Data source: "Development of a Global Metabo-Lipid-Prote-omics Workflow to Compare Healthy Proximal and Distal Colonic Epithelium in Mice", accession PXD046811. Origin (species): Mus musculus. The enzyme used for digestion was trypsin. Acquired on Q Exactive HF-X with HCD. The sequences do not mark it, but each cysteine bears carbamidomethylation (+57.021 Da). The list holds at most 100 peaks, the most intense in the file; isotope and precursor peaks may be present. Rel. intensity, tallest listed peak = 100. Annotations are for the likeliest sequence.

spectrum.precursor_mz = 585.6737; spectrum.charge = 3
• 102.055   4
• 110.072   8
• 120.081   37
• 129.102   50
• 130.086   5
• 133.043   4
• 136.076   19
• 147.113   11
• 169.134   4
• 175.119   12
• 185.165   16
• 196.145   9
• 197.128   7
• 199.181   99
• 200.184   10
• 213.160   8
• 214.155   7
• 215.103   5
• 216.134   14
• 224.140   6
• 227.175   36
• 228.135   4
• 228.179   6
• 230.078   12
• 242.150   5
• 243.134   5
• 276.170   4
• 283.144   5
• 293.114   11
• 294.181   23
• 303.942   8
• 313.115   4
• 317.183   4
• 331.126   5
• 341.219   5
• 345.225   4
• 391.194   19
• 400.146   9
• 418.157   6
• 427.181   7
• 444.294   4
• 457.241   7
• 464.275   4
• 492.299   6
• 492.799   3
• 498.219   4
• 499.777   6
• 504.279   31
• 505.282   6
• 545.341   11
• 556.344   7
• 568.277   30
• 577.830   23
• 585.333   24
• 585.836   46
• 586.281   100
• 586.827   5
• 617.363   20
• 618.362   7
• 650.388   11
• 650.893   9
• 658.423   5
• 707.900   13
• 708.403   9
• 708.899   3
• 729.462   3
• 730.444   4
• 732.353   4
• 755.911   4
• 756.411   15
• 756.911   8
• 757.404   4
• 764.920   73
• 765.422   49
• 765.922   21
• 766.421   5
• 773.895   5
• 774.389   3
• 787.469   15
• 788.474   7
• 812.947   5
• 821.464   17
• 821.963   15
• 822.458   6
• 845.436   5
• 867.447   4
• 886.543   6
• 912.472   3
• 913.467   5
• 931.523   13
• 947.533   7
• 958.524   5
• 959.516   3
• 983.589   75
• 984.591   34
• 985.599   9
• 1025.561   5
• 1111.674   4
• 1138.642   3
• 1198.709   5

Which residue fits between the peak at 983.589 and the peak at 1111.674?
A residue mass of 128.095, that of lysine (K), matches the observed gap of 128.085.

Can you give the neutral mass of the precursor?
The expression (m/z − 1.00728) × 3 evaluates to 1753.999 Da.

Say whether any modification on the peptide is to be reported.
No, there is none to report.

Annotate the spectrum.
175.119 [y1 +R], 391.194 [y3 +SE], 504.279 [y4 +L], 617.363 [y5 +L], 730.444 [y6 +L], 787.469 [y7 +G], 886.543 [y8 +V], 983.589 [y9 +P], 492.299 [y9^2], 1111.674 [y10 +K], 556.344 [y10^2], 1198.709 [y11 +S], 650.388 [y12^2 +T], 707.900 [y13^2 +D], 764.920 [y14^2 +N], 821.464 [y15^2 +L], 227.175 [b2 +LL], 341.219 [b3 +N], 1025.561 [b10], 1138.642 [b11 +L], 755.911 [y14-H2O^2], 756.411 [y14-NH3^2], 812.947 [y15-NH3^2], 199.181 [a2], 169.134 [PV-CO internal], 197.128 [PV internal], 216.134 [SK internal], 228.135 [LN internal], 230.078 [ND internal], 313.115 [NDT-H2O internal], 317.183 [TSK internal], 331.126 [NDT internal], 418.157 [NDTS internal], 102.055 [immonium E], 200.184 [a2 isotope], 228.179 [b2 isotope], 492.799 [y9^2 isotope], 505.282 [y4 isotope], 618.362 [y5 isotope], 650.893 [y12^2 isotope], 708.403 [y13^2 isotope], 708.899 [y13^2 2nd isotope], 756.911 [y14-NH3^2 isotope], 765.422 [y14^2 isotope], 765.922 [y14^2 2nd isotope], 766.421 [y14^2 3rd isotope], 788.474 [y7 isotope], 821.963 [y15^2 isotope], 822.458 [y15^2 2nd isotope], 984.591 [y9 isotope], 985.599 [y9 2nd isotope]

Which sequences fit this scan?
LLNDTSKPVGLLLSER, 0.99

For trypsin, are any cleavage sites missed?
Missed sites: 0.